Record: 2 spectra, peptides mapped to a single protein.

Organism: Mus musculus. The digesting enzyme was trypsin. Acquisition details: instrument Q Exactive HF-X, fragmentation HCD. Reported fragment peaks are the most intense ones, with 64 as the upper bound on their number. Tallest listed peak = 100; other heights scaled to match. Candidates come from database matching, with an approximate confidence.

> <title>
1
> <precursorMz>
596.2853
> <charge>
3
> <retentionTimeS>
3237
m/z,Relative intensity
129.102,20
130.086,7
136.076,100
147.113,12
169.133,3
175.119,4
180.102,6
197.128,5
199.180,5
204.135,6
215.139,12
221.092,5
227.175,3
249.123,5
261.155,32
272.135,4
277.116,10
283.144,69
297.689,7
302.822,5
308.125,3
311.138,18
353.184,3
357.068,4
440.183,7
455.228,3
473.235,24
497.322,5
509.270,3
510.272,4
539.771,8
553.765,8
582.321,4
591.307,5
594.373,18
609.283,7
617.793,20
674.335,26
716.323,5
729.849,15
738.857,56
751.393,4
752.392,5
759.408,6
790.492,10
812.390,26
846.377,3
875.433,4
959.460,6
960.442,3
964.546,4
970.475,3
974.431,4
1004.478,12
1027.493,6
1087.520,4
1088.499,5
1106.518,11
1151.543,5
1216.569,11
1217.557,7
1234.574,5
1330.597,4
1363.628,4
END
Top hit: YFEIQFSRGGEPDGGK - near certain
What each peak is: y1 at 147.113; y2 at 204.135; y3 at 261.155; y5 at 473.235; y8 at 716.323; y10 at 959.460; y11 at 1106.518; y11^2 at 553.765; y12 at 1234.574; y12^2 at 617.793; y13^2 at 674.335; y14^2 at 738.857; y15^2 at 812.390; b2 at 311.138; b3 at 440.183; y1-H2O at 129.102; y1-NH3 at 130.086; y5-H2O at 455.228; y12-H2O at 1216.569; y12-NH3 at 1217.557; y12-NH3^2 at 609.283; y14-H2O^2 at 729.849; a2 at 283.144; internal FE-CO at 249.123; internal FE at 277.116; imm(Y) at 136.076

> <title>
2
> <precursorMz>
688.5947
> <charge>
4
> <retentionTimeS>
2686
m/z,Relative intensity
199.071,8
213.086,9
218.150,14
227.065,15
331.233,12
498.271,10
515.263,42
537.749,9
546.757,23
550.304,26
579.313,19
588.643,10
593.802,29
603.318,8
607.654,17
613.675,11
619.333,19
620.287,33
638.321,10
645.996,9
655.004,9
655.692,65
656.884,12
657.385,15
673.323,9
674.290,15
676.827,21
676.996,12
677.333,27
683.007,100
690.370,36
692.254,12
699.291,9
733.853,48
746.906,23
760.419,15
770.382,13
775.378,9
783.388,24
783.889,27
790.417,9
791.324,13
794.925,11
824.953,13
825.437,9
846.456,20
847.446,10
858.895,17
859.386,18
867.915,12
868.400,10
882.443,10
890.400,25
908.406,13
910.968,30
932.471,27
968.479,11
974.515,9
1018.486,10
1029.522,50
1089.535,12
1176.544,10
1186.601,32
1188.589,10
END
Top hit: ARPPSEHSTEFLNVPDQGVAGMQRK - near certain
What each peak is: y5 at 619.333; y6 at 690.370; y8 at 846.456; y9 at 974.515; y10 at 1089.535; y11 at 1186.601; y11^2 at 593.802; b6 at 638.321; b7 at 775.378; b10^2 at 546.757; b11^2 at 620.287; b12^2 at 676.827; b13^2 at 733.853; b14^2 at 783.388; b10-H2O^2 at 537.749; b12^2 M+1 at 677.333; b14^2 M+1 at 783.889

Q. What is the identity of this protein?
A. Unconventional myosin-If (Myo1f, P70248).

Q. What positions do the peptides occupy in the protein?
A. YFEIQFSRGGEPDGGK (171-186), ARPPSEHSTEFLNVPDQGVAGMQRK (999-1023).

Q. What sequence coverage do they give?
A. Together they cover 41 out of 1099 residues (4%).